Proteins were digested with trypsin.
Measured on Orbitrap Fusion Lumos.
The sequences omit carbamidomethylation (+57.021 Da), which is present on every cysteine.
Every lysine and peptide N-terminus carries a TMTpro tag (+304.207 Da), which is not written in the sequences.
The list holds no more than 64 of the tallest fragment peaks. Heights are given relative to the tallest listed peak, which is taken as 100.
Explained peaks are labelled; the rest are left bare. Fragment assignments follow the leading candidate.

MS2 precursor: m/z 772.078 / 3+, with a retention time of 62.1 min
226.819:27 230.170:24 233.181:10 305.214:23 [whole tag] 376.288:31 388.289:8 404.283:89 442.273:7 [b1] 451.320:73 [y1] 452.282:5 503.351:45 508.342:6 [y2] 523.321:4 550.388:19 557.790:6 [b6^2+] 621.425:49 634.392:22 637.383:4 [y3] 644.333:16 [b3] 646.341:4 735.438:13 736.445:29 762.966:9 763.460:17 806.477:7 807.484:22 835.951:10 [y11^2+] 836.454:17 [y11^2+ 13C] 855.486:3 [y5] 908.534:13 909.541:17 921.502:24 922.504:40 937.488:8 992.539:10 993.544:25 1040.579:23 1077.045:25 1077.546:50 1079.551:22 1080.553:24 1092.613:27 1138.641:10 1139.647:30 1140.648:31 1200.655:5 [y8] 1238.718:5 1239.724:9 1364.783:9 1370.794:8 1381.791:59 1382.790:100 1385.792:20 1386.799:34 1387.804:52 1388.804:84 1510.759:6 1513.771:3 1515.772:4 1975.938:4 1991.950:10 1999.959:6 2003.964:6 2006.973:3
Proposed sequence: HSDWQRPTFAFEGK 90%
Modifications: only the fixed ones
Formula: C94[13C]14H158N24[15N]4O28
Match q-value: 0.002
Order not fixed by the main ion series: S2-D3, W4-R6, P7-F9, A10-F11
Likely interfering peptide: VVMTADAVK, charge 2, m/z 771.46; its peaks: 503.351 [b2]; 550.388 [y2]; 621.425 [y3]; 634.392 [b3]; 735.438 [b4]; 806.477 [b5]; 807.484 [y5]; 908.534 [y6]; 921.502 [b6]; 992.539 [b7]; 1138.641 [y8]